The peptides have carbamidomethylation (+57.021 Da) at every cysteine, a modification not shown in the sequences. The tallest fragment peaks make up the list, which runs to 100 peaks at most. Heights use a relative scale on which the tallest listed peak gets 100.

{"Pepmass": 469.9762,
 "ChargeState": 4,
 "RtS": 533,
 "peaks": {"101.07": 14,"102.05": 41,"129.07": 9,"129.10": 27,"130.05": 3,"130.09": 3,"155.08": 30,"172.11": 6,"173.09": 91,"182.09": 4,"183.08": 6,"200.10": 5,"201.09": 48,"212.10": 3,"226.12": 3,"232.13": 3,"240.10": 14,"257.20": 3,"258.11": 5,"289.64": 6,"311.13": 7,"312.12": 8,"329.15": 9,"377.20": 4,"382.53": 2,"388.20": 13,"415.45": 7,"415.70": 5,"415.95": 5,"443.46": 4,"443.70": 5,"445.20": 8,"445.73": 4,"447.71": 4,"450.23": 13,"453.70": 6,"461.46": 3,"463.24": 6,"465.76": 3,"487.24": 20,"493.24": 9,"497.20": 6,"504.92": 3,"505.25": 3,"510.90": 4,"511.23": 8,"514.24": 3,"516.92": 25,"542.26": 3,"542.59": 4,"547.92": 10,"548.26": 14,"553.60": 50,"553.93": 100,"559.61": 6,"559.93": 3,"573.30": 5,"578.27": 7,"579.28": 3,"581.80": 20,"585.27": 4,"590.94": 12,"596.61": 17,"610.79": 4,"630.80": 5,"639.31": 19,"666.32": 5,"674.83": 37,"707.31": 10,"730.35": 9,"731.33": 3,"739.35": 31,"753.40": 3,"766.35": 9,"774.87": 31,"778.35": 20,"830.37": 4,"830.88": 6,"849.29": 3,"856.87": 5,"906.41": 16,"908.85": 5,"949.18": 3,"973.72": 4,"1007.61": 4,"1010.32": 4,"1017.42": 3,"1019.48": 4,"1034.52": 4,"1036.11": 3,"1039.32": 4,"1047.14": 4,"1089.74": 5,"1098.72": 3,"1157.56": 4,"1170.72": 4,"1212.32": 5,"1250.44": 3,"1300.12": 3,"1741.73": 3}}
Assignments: 463.24 (y3 +RCK); 232.13 (y3++); 578.27 (y4 +D); 289.64 (y4++); 707.31 (y5 +E); 778.35 (y6 +A); 906.41 (y7 +Q); 453.70 (y7++); 581.80 (y9++ +KK); 388.20 (y9+++); 639.31 (y10++ +D); 674.83 (y11++ +A); 450.23 (y11+++); 739.35 (y12++ +E); 493.24 (y12+++); 774.87 (y13++ +A); 516.92 (y13+++); 559.61 (y14+++ +Q); 201.09 (b2 +AE); 329.15 (b3 +Q); 129.10 (y1-H2O); 130.09 (y1-NH3); 445.20 (y7-NH3++); 573.30 (y9-NH3++); 630.80 (y10-NH3++); 666.32 (y11-NH3++); 730.35 (y12-H2O++); 766.35 (y13-NH3++); 183.08 (b2-H2O); 311.13 (b3-H2O); 312.12 (b3-NH3); 173.09 (a2); 172.11 (int. QA-CO); 200.10 (int. QA); 240.10 (int. EQ-H2O); 257.20 (int. KK); 258.11 (int. EQ); 101.07 (immonium Q); 102.05 (immonium E)
Proposed sequence: AEQAEADKKQAEDRCK - 99%
PTMs: only the fixed ones
Formula: C74H125N25O30S
Calculated monoisotopic mass: 1875.8745 Da
Cleavages seen: 11 of 15
Species: Homo sapiens
Neutral mass: 1875.876 Da
Order not shown by the fragments: A1-E2, R14-K16

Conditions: Taxon: Homo sapiens. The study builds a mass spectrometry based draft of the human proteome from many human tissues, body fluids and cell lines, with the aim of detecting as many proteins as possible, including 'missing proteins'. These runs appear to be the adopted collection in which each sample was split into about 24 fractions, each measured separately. Proteolysis: trypsin. The peptide ions were fragmented by HCD.